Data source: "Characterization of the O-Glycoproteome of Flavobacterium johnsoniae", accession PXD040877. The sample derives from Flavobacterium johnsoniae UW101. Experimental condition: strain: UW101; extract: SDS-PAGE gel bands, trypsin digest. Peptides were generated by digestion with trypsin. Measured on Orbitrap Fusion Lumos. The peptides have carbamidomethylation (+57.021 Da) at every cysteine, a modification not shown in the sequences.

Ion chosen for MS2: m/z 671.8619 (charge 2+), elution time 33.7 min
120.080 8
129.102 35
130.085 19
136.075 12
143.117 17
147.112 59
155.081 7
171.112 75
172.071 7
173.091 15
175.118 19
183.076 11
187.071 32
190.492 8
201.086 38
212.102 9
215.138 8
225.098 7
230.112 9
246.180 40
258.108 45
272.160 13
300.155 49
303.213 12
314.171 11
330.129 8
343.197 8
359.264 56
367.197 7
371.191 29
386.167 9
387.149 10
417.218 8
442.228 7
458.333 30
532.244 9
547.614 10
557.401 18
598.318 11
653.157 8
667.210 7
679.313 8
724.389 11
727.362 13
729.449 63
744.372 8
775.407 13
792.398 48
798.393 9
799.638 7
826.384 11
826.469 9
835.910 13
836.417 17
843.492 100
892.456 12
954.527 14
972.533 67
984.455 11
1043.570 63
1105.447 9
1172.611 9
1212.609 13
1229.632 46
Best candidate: LGEAENGDVVLVK
Probability correct: 99%
Could also be: none in contention
Formula: C58H99N15O21; Precursor error: -3.5 ppm; Backbone bonds with an ion: 11 of 12; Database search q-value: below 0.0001; Source protein: Ribonuclease R (rnr, A5FL71); Location: 180-192; Taxon: Flavobacterium johnsoniae; Neutral mass: 1341.709 Da; Residues the ladder does not order: G7-D8
Peak identities:
mz,ion
147.112,y(1)
246.180,y(2)
359.264,y(3)
458.333,y(4)
557.401,y(5)
729.449,y(7)
843.492,y(8)
972.533,y(9)
1043.570,y(10)
1172.611,y(11)
1229.632,y(12)
171.112,b(2)
300.155,b(3)
371.191,b(4)
984.455,b(10)
129.102,y(1)-H2O
130.085,y(1)-NH3
826.469,y(8)-NH3
954.527,y(9)-H2O
1212.609,y(12)-NH3
143.117,a(2)
272.160,a(3)
343.197,a(4)
172.071,int NG
173.091,int EA-CO
183.076,int EA-H2O
187.071,int GE
201.086,int EA
258.108,int GEA
314.171,int DVV
330.129,int EAE
386.167,int NGDV
387.149,int GEAE